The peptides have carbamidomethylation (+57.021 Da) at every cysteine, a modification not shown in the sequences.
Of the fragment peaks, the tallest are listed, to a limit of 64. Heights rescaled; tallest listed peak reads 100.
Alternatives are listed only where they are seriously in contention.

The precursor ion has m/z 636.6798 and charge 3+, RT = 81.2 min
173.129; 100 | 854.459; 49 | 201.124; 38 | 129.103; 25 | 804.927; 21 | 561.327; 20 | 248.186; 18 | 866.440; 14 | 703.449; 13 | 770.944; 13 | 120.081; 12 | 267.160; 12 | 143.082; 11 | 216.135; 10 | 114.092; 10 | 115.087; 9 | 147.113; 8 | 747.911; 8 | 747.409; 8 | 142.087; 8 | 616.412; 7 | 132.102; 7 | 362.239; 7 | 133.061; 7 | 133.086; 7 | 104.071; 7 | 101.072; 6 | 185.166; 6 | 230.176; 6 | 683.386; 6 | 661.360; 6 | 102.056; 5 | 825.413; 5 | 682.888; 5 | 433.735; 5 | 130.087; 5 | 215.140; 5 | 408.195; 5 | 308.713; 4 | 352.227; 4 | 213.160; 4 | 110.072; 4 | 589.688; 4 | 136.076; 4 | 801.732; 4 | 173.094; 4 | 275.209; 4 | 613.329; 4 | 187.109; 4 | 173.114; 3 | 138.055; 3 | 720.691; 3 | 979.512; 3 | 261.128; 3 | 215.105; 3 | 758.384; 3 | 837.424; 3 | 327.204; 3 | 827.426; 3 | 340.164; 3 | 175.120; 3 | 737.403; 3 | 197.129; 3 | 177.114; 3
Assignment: SIVDELRPDFQFVSKK (high)
PTMs: none; Error: +1.2 ppm; Intensity explained: 56%; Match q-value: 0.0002; Source protein: Uncharacterized protein (AXG93_3096s1080, A0A176W725); Taxon: Marchantia polymorpha; Precursor neutral mass: 1907.018 Da; Stretches of unproven order: S1-I2, L6-V13
Matched peaks:
147.11 → y1
275.21 → y2
362.24 → y3
682.89 → y11^2
747.41 → y12^2
804.93 → y13^2
854.46 → y14^2
201.12 → b2
129.10 → y1-H2O
130.09 → y1-NH3
173.13 → a2
185.17 → internal-IV-CO
187.11 → internal-VS
213.16 → internal-IV
215.11 → internal-VD
216.14 → internal-SK
101.07 → Q immonium
102.06 → E immonium
120.08 → F immonium
683.39 → y11^2 isotope
747.91 → y12^2 isotope

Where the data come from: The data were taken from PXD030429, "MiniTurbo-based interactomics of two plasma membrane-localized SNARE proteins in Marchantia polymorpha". The sample was prepared from Marchantia polymorpha. Proteolysis: trypsin. Peptides were fragmented with HCD and the spectra were recorded on Q Exactive.